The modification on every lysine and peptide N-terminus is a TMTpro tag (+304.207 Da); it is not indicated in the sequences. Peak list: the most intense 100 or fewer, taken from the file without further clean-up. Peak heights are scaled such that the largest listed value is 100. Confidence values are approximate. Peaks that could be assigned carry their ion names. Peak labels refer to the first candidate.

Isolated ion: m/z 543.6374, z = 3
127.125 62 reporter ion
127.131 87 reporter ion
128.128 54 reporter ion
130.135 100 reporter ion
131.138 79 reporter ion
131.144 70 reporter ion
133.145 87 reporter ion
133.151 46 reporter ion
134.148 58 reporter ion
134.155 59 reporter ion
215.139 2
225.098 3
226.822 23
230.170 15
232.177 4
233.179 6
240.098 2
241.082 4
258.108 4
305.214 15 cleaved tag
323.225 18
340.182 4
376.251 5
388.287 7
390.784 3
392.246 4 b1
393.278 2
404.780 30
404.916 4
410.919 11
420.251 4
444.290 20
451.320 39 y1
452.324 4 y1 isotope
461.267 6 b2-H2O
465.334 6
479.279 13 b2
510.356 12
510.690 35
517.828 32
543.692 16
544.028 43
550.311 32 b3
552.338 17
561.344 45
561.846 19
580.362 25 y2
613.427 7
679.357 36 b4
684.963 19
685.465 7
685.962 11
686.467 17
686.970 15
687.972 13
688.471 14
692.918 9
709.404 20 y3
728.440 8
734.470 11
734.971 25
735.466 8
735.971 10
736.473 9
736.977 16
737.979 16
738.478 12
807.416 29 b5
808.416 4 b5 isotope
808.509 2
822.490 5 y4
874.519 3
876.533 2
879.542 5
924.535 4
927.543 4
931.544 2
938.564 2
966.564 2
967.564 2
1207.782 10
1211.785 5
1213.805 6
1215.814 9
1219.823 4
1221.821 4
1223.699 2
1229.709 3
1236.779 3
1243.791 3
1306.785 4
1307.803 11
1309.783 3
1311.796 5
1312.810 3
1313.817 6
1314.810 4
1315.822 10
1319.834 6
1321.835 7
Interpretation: SSAEQLEEK
ID confidence: 0.99
Elemental formula: C57[13C]14H119N13[15N]4O25
Explained intensity: 55%
Bond coverage: 8 of 8
Observed mass: 1627.890 Da

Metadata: Digestion of the proteins employed trypsin. Spectrometer: Orbitrap Fusion Lumos.